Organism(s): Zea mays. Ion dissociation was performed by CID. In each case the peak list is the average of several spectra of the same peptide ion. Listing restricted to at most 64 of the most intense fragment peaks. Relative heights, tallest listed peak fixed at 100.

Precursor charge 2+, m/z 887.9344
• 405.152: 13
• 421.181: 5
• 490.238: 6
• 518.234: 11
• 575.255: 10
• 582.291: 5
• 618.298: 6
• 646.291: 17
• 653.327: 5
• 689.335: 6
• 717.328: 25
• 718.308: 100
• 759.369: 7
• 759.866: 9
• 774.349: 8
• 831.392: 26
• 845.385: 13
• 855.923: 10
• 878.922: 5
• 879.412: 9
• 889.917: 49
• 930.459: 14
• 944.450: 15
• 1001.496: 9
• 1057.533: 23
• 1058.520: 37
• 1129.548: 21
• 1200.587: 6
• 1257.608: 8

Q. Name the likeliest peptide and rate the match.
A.
1) WAM(+15.99)LGAAGAVIPEAC(+57.02)NK (90%)
2) W(+15.99)AMLGAAGAVIPEAC(+57.02)NK (10%)
Positional isomers that this scan does not fully resolve.

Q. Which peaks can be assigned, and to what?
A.
718.308 y6
1058.520 y10
831.392 y7
717.328 b7
1057.533 b11
1129.548 y11
646.291 b6
944.450 b10
930.459 y8
405.152 b3
845.385 b9
518.234 b4
575.255 b5
855.923 prec-CH4SO++
879.412 prec-NH3++
1001.496 y9
759.866 y15++ isotope
774.349 b8
1257.608 y13
759.369 y15++
1200.587 y12
689.335 a7
490.238 a4
618.298 a6
653.327 b7-CH4SO
421.181 y3
582.291 b6-CH4SO
878.922 prec-H2O++

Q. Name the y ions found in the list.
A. y3, y6, y7, y8, y9, y10, y11, y12, y13 and y15.

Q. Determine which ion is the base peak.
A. The ion y6 gives the peak at m/z 718.308; it corresponds to the last 6 residues (PEACNK), charge 1+.

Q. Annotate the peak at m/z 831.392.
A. It is y7 at m/z 831.392: the last 7 residues (IPEACNK), charge 1+.

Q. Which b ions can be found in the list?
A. b3, b4, b5, b6, b7, b8, b9, b10 and b11.